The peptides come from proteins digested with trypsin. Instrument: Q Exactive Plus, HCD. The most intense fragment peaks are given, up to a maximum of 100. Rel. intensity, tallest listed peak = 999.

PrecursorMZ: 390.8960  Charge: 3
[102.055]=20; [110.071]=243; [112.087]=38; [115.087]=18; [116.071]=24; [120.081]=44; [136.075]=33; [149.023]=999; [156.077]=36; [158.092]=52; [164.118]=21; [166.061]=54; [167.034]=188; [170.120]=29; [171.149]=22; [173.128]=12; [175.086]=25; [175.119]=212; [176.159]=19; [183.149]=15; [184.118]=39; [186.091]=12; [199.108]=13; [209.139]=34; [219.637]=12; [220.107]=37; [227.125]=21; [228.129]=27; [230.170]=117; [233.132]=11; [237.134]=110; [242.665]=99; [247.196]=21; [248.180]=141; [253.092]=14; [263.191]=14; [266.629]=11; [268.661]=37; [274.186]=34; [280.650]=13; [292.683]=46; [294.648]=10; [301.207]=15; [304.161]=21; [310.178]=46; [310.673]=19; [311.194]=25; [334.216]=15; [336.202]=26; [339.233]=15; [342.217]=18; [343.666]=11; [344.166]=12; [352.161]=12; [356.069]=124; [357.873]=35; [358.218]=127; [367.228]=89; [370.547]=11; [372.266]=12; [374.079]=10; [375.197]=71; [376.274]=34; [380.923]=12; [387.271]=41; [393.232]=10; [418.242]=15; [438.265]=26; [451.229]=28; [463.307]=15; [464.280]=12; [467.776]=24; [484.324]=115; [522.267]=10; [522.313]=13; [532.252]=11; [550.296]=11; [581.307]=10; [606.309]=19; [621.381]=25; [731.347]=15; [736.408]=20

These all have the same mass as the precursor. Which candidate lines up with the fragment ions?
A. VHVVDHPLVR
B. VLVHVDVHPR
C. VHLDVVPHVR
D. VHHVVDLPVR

A; VHVVDHPLVR.

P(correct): 99%
Annotation:
110.071: H immonium
112.087: R-17 immonium
158.092: y1-17
175.119: y1
209.139: a2
237.134: b2
242.665: y4^2+
274.186: y2
311.194: y5^2+
336.202: b3
352.161: int. VDH
357.873: y9^3+
387.271: y3
418.242: y7^2+
451.229: int. HVVD
467.776: y8^2+
484.324: y4
550.296: b5
621.381: y5
736.408: y6